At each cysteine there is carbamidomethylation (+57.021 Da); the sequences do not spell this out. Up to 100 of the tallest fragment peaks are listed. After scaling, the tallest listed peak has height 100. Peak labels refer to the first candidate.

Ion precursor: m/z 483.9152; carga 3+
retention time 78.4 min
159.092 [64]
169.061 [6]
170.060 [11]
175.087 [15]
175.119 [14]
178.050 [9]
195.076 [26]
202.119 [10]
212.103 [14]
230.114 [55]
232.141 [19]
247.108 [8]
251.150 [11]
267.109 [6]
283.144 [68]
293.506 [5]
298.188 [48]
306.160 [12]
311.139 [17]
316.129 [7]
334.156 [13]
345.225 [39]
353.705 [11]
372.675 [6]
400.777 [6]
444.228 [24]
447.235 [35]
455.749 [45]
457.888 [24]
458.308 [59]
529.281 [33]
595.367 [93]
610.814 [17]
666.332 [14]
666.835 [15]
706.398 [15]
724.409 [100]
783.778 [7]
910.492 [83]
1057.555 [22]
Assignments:
- y1, 175.119
- y2, 232.141
- y3, 345.225
- y4, 458.308
- y5, 595.367
- y5(2+), 298.188
- y6, 724.409
- y7, 910.492
- y7(2+), 455.749
- y8, 1057.555
- y8(2+), 529.281
- y9(2+), 610.814
- b2, 230.114
- y6-H2O, 706.398
- y6-H2O(2+), 353.705
- y7-NH3(2+), 447.235
- y10-NH3(2+), 666.332
- b2-H2O, 212.103
- a2, 202.119
- int. HL, 251.150
- int. EH, 267.109
- int. YF-CO, 283.144
- int. FW-CO, 306.160
- int. YF, 311.139
- int. WE, 316.129
- int. FW, 334.156
- W immonium, 159.092
- y10-NH3(2+) iso1, 666.835
Best hit: TQYFWEHLLGR
How sure: confident
Molecular formula: C69H96N18O17
Precursor mass error: +2.5 ppm
Explained intensity: 86%
Bonds covered: 9 of 10
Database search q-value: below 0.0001
From protein: 4-alpha-glucanotransferase (EHI_148560, C4LT26)
Location: 792-802
Protein's organism: Entamoeba histolytica
Measured neutral mass: 1448.724 Da
Order taken from the database: T1-Q2

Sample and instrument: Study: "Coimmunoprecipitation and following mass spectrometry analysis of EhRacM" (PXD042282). Biological source: Entamoeba histolytica HM-1:IMSS. Conditions of this sample: strain: HM-1:IMSS; material: trophozoites; genotype: HA-EhRacM overexpression; treatment: DSP crosslinking; medium: BIS medium; extract: anti-HA co-immunoprecipitation eluate. The proteins had been digested by trypsin. Measured on Orbitrap Fusion Lumos.